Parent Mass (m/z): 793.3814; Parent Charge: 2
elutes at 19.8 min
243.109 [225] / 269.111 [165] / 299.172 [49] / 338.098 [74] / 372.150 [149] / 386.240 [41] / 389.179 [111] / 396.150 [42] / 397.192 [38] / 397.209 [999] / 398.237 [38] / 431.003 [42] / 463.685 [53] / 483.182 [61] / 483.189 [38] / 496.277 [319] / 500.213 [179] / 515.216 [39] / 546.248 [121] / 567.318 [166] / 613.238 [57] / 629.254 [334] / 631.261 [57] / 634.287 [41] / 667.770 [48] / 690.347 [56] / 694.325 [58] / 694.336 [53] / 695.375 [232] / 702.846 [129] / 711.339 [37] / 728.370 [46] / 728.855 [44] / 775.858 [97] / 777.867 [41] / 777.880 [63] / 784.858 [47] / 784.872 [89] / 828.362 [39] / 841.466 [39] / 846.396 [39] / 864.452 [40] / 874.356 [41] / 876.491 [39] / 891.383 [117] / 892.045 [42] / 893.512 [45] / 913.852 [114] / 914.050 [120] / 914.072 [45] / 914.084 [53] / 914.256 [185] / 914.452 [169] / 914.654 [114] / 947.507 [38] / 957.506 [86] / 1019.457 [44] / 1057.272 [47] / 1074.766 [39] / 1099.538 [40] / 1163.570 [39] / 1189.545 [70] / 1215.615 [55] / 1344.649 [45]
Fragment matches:
  269.111 y_2
  397.209 y_3
  496.277 y_4
  567.318 y_5
  695.375 y_6
  957.506 y_8
  243.109 b_2
  372.150 b_3
  500.213 b_4
  629.254 b_5
  891.383 b_7
  1019.457 b_8
  1189.545 b_10
  702.846 b_12++
  483.182 b_4-NH3
  874.356 b_7-NH3
  694.325 b_12-NH3++
  784.872 prec-NH3++
  299.172 int(VQA)
  386.240 int(AVKS)
Leading candidate: NQEQEYVQAVKSY 99%
Formula: C69H104N18O25 | Precursor error: +3.9 ppm | Share of listed intensity explained: 57% | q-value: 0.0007 | Source protein: Annexin A1 (Anxa1, P10107) | Species: Mus musculus | Precursor neutral mass: 1584.748 Da | Stretches of unproven order: N1-Q2, Y6-V7

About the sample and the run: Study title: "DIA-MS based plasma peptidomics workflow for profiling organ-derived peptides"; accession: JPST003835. Sampled organism(s): Mus musculus. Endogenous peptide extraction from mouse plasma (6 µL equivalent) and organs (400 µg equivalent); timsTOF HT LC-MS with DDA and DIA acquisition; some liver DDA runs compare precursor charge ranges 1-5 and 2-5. Experimental condition: material: plasma; extract: endogenous peptide extract. The peptides were measured without protease digestion. Mass spectrometer: timsTOF HT.